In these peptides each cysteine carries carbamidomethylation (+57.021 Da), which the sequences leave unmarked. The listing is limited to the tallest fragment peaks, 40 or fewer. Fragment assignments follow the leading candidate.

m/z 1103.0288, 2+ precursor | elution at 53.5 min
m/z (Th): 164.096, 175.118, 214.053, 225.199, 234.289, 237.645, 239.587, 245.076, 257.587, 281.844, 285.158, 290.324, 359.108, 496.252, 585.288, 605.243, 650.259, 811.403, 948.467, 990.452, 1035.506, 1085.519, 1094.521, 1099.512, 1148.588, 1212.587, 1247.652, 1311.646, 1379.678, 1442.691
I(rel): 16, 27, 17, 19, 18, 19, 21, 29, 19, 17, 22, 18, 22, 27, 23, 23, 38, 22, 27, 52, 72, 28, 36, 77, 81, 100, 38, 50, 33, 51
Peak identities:
175.118,y1 +R
811.403,y7
1099.512,y10 +SSN
1212.587,y11 +L
1311.646,y12 +V
1442.691,y13 +M
650.259,b5
948.467,y9-CH4SO
1035.506,y10-CH4SO
1148.588,y11-CH4SO
1247.652,y12-CH4SO
1094.521,precursor-NH3²⁺
First choice: YLDEELMVLSSNSM[Oxidation]SLTTR (90%)
Molecular formula: C92H153N23O35S2
Calculated mass: 2204.0341 Da
Share of listed intensity explained: 59%
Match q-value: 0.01

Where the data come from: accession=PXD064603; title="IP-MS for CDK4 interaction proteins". The biological material was derived from Homo sapiens. Flag immunoprecipitation-mass spectrometry was used to find proteins that interact with CDK4, seeking deubiquitinases that control CDK4 stability. HEK-293T cells were transfected with Flag-tagged CDK4 or an empty Flag vector and the anti-Flag pull-downs were compared. Sample details: strain: HEK-293T; material: cells; genotype: Flag empty vector; treatment: anti-Flag immunoprecipitation; time: 48 h after transfection; extract: Flag M2-agarose pull-down, SDS-PAGE. The peptides come from proteins digested with trypsin. Fragmentation: HCD; instrument: Orbitrap Fusion Lumos.